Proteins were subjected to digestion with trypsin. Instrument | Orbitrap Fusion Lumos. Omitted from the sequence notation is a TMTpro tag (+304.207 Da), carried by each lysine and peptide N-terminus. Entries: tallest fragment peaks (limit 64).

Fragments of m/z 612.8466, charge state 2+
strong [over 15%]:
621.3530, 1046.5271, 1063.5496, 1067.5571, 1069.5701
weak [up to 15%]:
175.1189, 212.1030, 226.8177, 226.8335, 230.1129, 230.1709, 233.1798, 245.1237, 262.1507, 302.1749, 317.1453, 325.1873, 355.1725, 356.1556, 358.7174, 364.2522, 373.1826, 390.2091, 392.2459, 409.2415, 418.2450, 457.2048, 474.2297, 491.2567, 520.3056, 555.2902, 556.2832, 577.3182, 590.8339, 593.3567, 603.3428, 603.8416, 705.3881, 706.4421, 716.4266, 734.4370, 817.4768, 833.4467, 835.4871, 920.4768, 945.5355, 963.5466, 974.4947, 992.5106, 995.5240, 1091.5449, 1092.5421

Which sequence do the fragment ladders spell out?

A neutral mass of 1223.679 Da follows from the precursor at m/z 612.8466 with charge 2+.

Reading from the C-terminal end, the y series starts at water plus a proton (19.018):
y1 175.1189: +156.1011 = R
y2 262.1507: +87.0318 = S
y3 390.2091: +128.0584 = Q
y4 491.2567: +101.0476 = T
y6 705.3881: +214.1314 = a gap that fits L/I + T (order open)
y7 833.4467: +128.0586 = Q
Subtract the last y ion from the whole peptide (MH+): 391.24 = S with the terminal +304.21

b ladder, read from the N-terminal end, beginning with a proton (1.007):
b1 392.2459: +391.2386 = S with the terminal +304.21
b2 520.3056: +128.0597 = Q
b3 621.3530: +101.0474 = T
b4 734.4370: +113.0840 = L/I
b5 835.4871: +101.0501 = T
b6 963.5466: +128.0595 = Q
Whole peptide (MH+, less water) minus the last b ion: 243.13 = a gap that fits R + S (order open)

Match: SQTITQSR, calculated mass 1223.679 Da. Caveat: nothing in these steps tells L from I.

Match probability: 99%
Annotated peaks: 621.3530: b3, 603.8416: p-18^2+, 734.4370: b4, 175.1189: y1, 833.4467: y7, 520.3056: b2, 835.4871: b5, 392.2459: b1, 245.1237: y2-17, 491.2567: y4, 705.3881: y6, 603.3428: b3-18, 817.4768: b5-18, 963.5466: b6, 706.4421: a4, 474.2297: y4-17, 716.4266: b4-18, 373.1826: y3-17, 390.2091: y3, 262.1507: y2, 317.1453: TQS internal, 945.5355: b6-18, 593.3567: a3, 364.2522: a1